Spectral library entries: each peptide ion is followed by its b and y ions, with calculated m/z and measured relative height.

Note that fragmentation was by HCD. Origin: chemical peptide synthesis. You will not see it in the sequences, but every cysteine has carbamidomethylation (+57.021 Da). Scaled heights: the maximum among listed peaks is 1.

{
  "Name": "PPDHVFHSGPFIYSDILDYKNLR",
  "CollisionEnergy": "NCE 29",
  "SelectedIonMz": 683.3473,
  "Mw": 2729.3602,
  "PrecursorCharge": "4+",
  "data": [[175.119, 0.12, "y1"], [265.674, 0.04, "y4 2+"], [288.203, 0.04, "y2"], [310.140, 0.14, "b3"], [347.206, 0.44, "y5 2+"], [402.246, 0.24, "y3"], [404.719, 0.19, "y6 2+"], [415.701, 0.29, "b7 2+"], [447.199, 0.08, "b4"], [459.217, 0.17, "b8 2+"], [461.261, 0.31, "y7 2+"], [487.728, 0.23, "b9 2+"], [517.803, 0.26, "y8 2+"], [530.341, 0.23, "y4"], [536.254, 0.09, "b10 2+"], [546.267, 0.13, "b5"], [566.263, 0.07, "b15 3+"], [575.317, 0.07, "y9 2+"], [586.314, 0.22, "y14 3+"], [609.788, 0.42, "b11 2+"], [618.833, 0.16, "y10 2+"], [634.332, 0.03, "y16 3+"], [666.330, 0.67, "b12 2+"], [680.018, 0.07, "y17 3+"], [693.404, 0.34, "y5"], [700.364, 0.34, "y11 2+"], [734.349, 0.03, "b19 3+"], [747.862, 0.17, "b13 2+"], [756.906, 0.21, "y12 2+"], [791.378, 0.09, "b14 2+"], [807.750, 0.05, "y20 3+"], [808.431, 0.91, "y6"], [846.092, 0.05, "y21 3+"], [848.891, 1.00, "b15 2+"], [878.443, 0.29, "y22 3+"], [878.967, 0.14, "y14 2+"], [905.433, 0.18, "b16 2+"], [907.478, 0.19, "y15 2+"], [921.515, 0.48, "y7"], [950.994, 0.24, "y16 2+"], [961.975, 0.03, "b17 2+"], [974.448, 0.13, "b9"], [1019.489, 0.18, "b18 2+"], [1034.599, 0.07, "y8"], [1093.057, 0.06, "y18 2+"], [1149.626, 0.08, "y9"], [1218.569, 0.03, "b11"], [1236.658, 0.16, "y10"], [1399.722, 0.15, "y11"]]
}

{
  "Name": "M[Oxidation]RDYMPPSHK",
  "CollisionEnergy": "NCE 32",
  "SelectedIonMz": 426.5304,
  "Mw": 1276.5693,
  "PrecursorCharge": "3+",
  "data": [[147.113, 0.20, "y1"], [283.158, 0.15, "y5 2+"], [284.172, 0.14, "y2"], [304.144, 0.08, "b2"], [371.204, 0.10, "y3"], [468.257, 0.42, "y4"], [565.309, 0.73, "y5"], [582.234, 1.00, "b4"], [713.275, 0.29, "b5"]]
}

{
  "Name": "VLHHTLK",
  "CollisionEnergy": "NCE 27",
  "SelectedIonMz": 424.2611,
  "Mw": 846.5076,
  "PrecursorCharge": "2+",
  "data": [[147.113, 0.92, "y1"], [213.160, 0.17, "b2"], [318.185, 1.00, "y5 2+"], [350.219, 0.11, "b3"], [374.727, 0.66, "y6 2+"], [498.303, 0.32, "y4"], [635.362, 0.90, "y5"], [748.446, 0.27, "y6"]]
}

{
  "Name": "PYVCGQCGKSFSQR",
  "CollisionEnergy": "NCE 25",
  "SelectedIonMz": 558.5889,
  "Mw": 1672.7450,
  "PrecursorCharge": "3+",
  "data": [[261.123, 0.26, "b2"], [303.178, 0.01, "y2"], [312.659, 0.01, "y5 2+"], [360.192, 0.08, "b3"], [376.706, 0.01, "y6 2+"], [390.210, 0.02, "y3"], [405.217, 0.01, "y7 2+"], [485.232, 0.03, "y8 2+"], [520.222, 0.02, "b4"], [537.278, 0.03, "y4"], [549.261, 0.01, "y9 2+"], [569.244, 0.01, "b10 2+"], [577.244, 0.01, "b5"], [577.772, 0.15, "y10 2+"], [624.310, 0.10, "y5"], [657.788, 0.52, "y11 2+"], [705.302, 0.01, "b6"], [707.322, 1.00, "y12 2+"], [752.405, 0.01, "y6"], [788.853, 0.46, "y13 2+"], [809.426, 0.03, "y7"], [865.333, 0.01, "b7"], [922.355, 0.01, "b8"], [969.457, 0.02, "y8"], [1050.450, 0.01, "b9"], [1097.516, 0.01, "y9"], [1154.537, 0.01, "y10"], [1314.568, 0.01, "y11"]]
}

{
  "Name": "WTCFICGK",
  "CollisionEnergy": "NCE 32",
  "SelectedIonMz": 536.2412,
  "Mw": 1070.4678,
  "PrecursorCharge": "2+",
  "data": [[147.113, 0.67, "y1"], [204.134, 0.46, "y2"], [288.134, 0.27, "b2"], [364.165, 1.00, "y3"], [477.249, 0.31, "y4"], [624.317, 0.25, "y5"], [784.348, 0.38, "y6"]]
}

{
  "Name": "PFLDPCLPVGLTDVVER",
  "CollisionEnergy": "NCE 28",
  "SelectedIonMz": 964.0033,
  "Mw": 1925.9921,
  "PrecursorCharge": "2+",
  "data": [[175.119, 0.09, "y1"], [245.128, 0.46, "b2"], [358.213, 0.21, "b3"], [403.230, 0.04, "y3"], [473.239, 1.00, "b4"], [502.298, 0.07, "y4"], [718.373, 0.06, "y6"], [727.887, 0.32, "y13 2+"], [730.323, 0.05, "b6"], [785.401, 0.07, "y14 2+"], [841.943, 0.08, "y15 2+"], [843.407, 0.36, "b7"], [888.479, 0.13, "y8"], [1039.528, 0.05, "b9"], [1084.600, 0.93, "y10"], [1197.684, 0.11, "y11"], [1357.714, 0.04, "y12"], [1454.767, 0.88, "y13"], [1569.794, 0.12, "y14"]]
}

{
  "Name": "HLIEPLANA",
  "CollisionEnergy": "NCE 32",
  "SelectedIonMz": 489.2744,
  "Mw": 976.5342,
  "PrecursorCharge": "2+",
  "data": [[204.098, 0.26, "y2"], [247.142, 0.03, "b4 2+"], [251.150, 0.24, "b2"], [275.135, 0.06, "y3"], [295.668, 0.13, "b5 2+"], [352.211, 0.02, "b6 2+"], [364.234, 0.19, "b3"], [387.729, 0.01, "b7 2+"], [485.272, 0.02, "y5"], [493.277, 1.00, "b4"], [590.330, 0.36, "b5"], [703.414, 0.71, "b6"], [774.451, 0.28, "b7"], [888.494, 0.03, "b8"]]
}

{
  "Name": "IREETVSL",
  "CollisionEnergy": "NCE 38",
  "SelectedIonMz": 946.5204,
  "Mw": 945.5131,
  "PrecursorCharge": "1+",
  "data": [[219.134, 0.07, "y2"], [270.192, 0.14, "b2"], [399.235, 0.09, "b3"], [528.278, 0.18, "b4"], [629.325, 0.08, "b5"], [728.394, 0.06, "b6"], [815.426, 0.12, "b7"], [833.436, 1.00, "y7"]]
}

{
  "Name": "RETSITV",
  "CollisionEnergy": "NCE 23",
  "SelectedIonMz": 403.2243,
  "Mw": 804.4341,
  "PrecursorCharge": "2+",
  "data": [[118.086, 0.33, "y1"], [219.134, 0.51, "y2"], [286.151, 0.01, "b2"], [294.161, 0.01, "b5 2+"], [344.685, 0.19, "b6 2+"], [387.199, 0.01, "b3"], [474.231, 0.21, "b4"], [587.315, 1.00, "b5"], [688.362, 0.61, "b6"]]
}

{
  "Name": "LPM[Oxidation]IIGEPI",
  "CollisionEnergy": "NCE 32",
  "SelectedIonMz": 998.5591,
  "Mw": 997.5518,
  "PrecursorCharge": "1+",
  "data": [[132.102, 0.01, "y1"], [211.144, 0.07, "b2"], [229.155, 0.21, "y2"], [358.180, 0.80, "b3"], [471.264, 1.00, "b4"], [584.348, 0.27, "b5"], [641.369, 0.14, "b6"], [770.412, 0.38, "b7"], [867.464, 0.01, "b8"], [885.475, 0.04, "y8"]]
}